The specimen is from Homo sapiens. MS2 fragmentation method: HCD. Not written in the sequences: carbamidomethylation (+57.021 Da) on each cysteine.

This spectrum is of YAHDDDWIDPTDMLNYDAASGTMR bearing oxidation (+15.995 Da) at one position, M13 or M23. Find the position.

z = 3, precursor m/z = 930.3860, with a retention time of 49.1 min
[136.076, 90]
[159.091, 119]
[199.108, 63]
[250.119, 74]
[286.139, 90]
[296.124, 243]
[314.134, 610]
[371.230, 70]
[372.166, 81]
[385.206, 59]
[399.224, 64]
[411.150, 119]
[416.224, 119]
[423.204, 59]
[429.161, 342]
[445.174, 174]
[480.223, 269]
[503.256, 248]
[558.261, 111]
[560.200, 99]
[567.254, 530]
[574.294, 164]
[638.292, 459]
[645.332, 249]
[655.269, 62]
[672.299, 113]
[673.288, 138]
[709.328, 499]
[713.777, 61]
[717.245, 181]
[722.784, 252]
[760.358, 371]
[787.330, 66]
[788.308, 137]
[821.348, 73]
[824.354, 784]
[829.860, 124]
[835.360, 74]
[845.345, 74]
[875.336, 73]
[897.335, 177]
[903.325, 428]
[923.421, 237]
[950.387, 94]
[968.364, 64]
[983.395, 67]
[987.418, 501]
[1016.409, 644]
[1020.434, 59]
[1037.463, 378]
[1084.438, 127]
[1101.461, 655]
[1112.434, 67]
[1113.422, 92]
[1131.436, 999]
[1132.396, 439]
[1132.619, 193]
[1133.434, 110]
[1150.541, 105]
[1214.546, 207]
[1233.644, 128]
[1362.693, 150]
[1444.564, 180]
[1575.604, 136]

Agreement with y(5)+ at 567.254, y(8)+ at 824.354 and y(10)+ at 1101.461 is found for M23 but not for M13. The site turns out to be M23: YAHDDDWIDPTDMLNYDAASGTM(ox)R.

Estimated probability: 99%
Interpreted peaks:
- b(9)+, 1131.436
- y(8)+, 824.354
- y(10)+, 1101.461
- b(8)+, 1016.409
- internal-DPT, 314.134
- y(5)+, 567.254
- y(9)+, 987.418
- y(7)+, 709.328
- y(6)+, 638.292
- b(7)+, 903.325
- y(10)-CH4SO+, 1037.463
- y(8)-CH4SO+, 760.358
- internal-DPTD, 429.161
- y(4)+, 480.223
- b(12)++, 722.784
- y(7)-CH4SO+, 645.332
- y(5)-CH4SO+, 503.256
- internal-DPT-H2O, 296.124
- y(9)-CH4SO+, 923.421
- y(11)+, 1214.546
- b(6)+, 717.245
- b(12)+, 1444.564
- internal-PTDM, 445.174
- y(6)-CH4SO+, 574.294
- b(13)++, 788.308
- b(13)+, 1575.604
- y(10)-NH3+, 1084.438
- y(15)++, 829.860
- y(4)-CH4SO+, 416.224
- immonium W, 159.091
- internal-PTDMLN, 672.299
- internal-PTDML, 558.261
- y(11)-CH4SO+, 1150.541
- b(9)-H2O+, 1113.422
- immonium Y, 136.076
- b(3)+, 372.166
- a(7)+, 875.336
- y(15)-NH3++, 821.348
- b(16)++, 983.395
- internal-PT, 199.108
- b(12)-H2O++, 713.777
- y(3)+, 423.204